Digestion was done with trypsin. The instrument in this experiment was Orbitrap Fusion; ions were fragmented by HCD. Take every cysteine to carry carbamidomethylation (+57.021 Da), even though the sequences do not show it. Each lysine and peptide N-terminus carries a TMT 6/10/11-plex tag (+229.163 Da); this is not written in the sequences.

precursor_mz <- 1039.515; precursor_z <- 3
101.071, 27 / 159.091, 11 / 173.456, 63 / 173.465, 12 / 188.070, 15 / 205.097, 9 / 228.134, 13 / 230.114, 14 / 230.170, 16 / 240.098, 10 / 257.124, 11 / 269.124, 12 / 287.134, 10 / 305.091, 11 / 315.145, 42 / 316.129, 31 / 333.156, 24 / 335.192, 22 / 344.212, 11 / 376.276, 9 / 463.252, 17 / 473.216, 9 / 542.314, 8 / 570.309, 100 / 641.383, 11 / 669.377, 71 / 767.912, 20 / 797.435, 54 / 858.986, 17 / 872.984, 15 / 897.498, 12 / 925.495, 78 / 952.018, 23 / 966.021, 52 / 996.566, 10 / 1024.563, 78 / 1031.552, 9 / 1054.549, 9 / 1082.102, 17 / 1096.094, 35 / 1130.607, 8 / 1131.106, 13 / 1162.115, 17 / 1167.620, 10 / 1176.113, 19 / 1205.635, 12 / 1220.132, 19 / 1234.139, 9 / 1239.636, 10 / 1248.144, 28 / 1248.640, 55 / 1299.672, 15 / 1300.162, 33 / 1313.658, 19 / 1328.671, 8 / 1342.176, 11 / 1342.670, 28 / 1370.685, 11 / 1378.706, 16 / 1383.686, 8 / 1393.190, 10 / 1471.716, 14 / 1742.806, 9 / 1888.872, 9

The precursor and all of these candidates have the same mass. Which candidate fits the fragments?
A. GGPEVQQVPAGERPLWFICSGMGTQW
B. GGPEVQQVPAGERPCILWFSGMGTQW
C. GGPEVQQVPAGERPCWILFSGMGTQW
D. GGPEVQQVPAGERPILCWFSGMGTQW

Answer: A, GGPEVQQVPAGERPLWFICSGMGTQW.

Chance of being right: 0.99
What each peak is:
immonium Q	101.071
immonium W	159.091
y1	205.097
internal-VQ	228.134
internal-TQ	230.114
whole tag	230.170
internal-QQ	257.124
internal-GTQ-H2O	269.124
internal-GTQ	287.134
internal-CSG	305.091
y2-H2O	315.145
y2-NH3	316.129
y2	333.156
b2	344.212
y4-H2O	473.216
a4	542.314
b4	570.309
a5	641.383
b5	669.377
b13(2+)	767.912
b6	797.435
b15(2+)	872.984
a7	897.498
b7	925.495
b16(2+)	966.021
a8	996.566
b8	1024.563
b18(2+)	1096.094
b19(2+)	1176.113
b21-NH3(2+)	1239.636
b21(2+)	1248.144
b21(2+) iso1	1248.640
b22(2+)	1313.658
b23(2+)	1342.176
b23(2+) iso1	1342.670
b12	1378.706
b24-H2O(2+)	1383.686